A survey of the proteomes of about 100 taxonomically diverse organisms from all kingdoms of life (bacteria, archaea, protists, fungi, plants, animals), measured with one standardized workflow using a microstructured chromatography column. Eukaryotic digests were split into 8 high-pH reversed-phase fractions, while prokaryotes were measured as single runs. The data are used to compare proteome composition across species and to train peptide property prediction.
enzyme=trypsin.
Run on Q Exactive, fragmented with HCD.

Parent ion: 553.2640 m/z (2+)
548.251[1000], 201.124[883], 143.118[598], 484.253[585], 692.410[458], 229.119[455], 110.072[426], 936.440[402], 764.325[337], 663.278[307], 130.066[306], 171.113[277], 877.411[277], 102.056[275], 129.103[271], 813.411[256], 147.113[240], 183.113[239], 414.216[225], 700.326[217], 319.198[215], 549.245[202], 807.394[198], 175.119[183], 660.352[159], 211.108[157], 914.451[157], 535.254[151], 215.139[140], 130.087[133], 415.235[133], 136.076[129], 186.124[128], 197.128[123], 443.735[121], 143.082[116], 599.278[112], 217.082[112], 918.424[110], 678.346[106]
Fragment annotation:
| m/z | ion |
|---|---|
| 175.119 | y1+ +R |
| 548.251 | y4+ +PEM(+15.99) |
| 663.278 | y5+ +D |
| 764.325 | y6+ +T |
| 877.411 | y7+ +L |
| 229.119 | b2+ +EV |
| 484.253 | y4-CH4SO+ |
| 599.278 | y5-CH4SO+ |
| 700.326 | y6-CH4SO+ |
| 813.411 | y7-CH4SO+ |
| 211.108 | b2-H2O+ |
| 102.056 | a1+ |
| 201.124 | a2+ |
Best candidate: EVLTDPEM(+15.99)R - firm, 99%
Calculated mass: 1104.5121 Da; Precursor error: +1.2 ppm; Matched intensity: 46%; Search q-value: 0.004; Observed mass: 1104.513 Da; Stretches of unproven order: E1-V2, P6-M8